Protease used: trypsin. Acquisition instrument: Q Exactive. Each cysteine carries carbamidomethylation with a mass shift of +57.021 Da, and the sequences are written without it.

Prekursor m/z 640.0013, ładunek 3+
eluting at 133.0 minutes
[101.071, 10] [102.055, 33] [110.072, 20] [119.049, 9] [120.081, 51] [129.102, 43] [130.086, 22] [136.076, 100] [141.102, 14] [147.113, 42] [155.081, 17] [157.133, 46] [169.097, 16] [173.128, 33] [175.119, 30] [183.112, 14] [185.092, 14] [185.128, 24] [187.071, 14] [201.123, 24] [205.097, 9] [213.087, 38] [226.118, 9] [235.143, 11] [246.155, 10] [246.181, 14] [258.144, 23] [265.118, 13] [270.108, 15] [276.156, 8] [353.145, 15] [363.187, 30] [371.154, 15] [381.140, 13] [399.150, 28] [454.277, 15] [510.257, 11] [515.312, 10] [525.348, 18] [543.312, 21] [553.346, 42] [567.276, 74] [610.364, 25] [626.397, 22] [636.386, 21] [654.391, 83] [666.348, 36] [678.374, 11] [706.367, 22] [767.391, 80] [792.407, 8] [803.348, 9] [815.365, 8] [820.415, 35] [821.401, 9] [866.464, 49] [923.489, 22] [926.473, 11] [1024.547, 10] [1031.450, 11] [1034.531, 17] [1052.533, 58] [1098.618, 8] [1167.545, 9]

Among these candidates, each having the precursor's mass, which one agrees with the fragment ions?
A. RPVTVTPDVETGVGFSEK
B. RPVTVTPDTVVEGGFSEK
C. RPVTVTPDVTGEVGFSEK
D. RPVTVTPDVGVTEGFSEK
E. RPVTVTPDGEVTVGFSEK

The peptide is RPVTVTPDGEVTVGFSEK (E). Matched b and y ions: 12 for A, 11 for B, 12 for C, 11 for D and 14 for E.

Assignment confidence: 0.99
Annotated peaks: 147.113 (y1), 276.156 (y2), 363.187 (y3), 510.257 (y4), 567.276 (y5), 666.348 (y6), 767.391 (y7), 1167.545 (y11), 454.277 (b4), 553.346 (b5), 654.391 (b6), 866.464 (b8), 923.489 (b9), 1052.533 (b10), 129.102 (y1-18), 130.086 (y1-17), 258.144 (y2-18), 636.386 (b6-18), 1034.531 (b10-18), 525.348 (a5), 626.397 (a6), 1024.547 (a10), 173.128 (int(VT-28)), 183.112 (int(VT-18)), 185.092 (int(PD-28)), 187.071 (int(GE)), 201.123 (int(VT)), 205.097 (int(GF)), 213.087 (int(PD)), 270.108 (int(PDG)), 371.154 (int(TPDG)), 399.150 (int(PDGE)), 102.055 (imm E), 120.081 (imm F)